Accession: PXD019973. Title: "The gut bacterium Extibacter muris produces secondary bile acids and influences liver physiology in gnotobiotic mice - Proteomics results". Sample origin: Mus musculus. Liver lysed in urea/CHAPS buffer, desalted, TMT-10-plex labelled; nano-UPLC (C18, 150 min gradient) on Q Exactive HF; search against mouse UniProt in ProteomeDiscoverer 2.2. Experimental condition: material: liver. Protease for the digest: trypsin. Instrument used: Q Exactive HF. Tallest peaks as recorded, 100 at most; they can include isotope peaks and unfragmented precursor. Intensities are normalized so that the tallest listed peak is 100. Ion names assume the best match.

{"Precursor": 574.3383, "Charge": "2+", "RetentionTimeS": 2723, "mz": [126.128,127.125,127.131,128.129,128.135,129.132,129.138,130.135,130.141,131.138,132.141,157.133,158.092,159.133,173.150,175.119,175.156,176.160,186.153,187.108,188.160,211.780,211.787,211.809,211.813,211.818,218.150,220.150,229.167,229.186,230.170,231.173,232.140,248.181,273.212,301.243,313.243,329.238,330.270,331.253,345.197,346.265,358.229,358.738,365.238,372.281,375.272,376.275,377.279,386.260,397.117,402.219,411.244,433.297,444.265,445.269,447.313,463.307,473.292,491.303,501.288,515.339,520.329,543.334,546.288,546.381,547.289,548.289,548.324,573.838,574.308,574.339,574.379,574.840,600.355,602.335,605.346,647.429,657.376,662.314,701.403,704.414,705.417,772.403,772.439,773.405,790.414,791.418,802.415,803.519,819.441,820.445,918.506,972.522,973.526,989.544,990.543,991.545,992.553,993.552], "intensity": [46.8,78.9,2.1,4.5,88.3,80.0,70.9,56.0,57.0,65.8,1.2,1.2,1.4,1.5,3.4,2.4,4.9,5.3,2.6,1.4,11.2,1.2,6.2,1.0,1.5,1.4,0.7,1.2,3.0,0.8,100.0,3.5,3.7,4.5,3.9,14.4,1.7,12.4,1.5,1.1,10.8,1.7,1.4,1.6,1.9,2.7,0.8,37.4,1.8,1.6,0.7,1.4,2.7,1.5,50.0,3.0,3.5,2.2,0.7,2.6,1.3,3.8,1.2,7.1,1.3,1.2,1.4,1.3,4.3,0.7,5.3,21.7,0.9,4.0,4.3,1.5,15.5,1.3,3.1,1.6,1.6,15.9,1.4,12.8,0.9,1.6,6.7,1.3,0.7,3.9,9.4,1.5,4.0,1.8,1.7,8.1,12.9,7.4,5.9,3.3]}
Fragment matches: 376.275 -> y1 +K(tmt); 491.303 -> y2 +D; 548.324 -> y3 +G; 605.346 -> y4 +G; 704.414 -> y5 +V; 819.441 -> y6 +D; 329.238 -> b1 +(tmt)-V; 444.265 -> b2 +D; 543.334 -> b3 +V; 600.355 -> b4 +G; 657.376 -> b5 +G; 772.403 -> b6 +D; 473.292 -> y2-H2O; 802.415 -> y6-NH3; 301.243 -> a1; 515.339 -> a3; 574.339 -> precursor^2+; 230.170 -> cleaved tag; 126.128 -> tag reporter; 127.125 -> tag reporter; 127.131 -> tag reporter; 128.129 -> tag reporter; 128.135 -> tag reporter; 129.132 -> tag reporter; 129.138 -> tag reporter; 130.135 -> tag reporter; 130.141 -> tag reporter; 131.138 -> tag reporter; 132.141 -> tag reporter iso1; 231.173 -> cleaved tag iso1; 377.279 -> y1 iso1; 445.269 -> b2 iso1; 574.840 -> precursor^2+ iso1; 705.417 -> y5 iso1; 773.405 -> b6 iso1; 820.445 -> y6 iso1
Best candidate: (tmt)-VDVGGDK(tmt) - secure, 99%
Formula: C44[13C]8H88N10[15N]2O16 | Monoisotopic mass: 1146.6650 Da | Precursor error: -2.6 ppm | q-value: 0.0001 | Observed mass: 1146.662 Da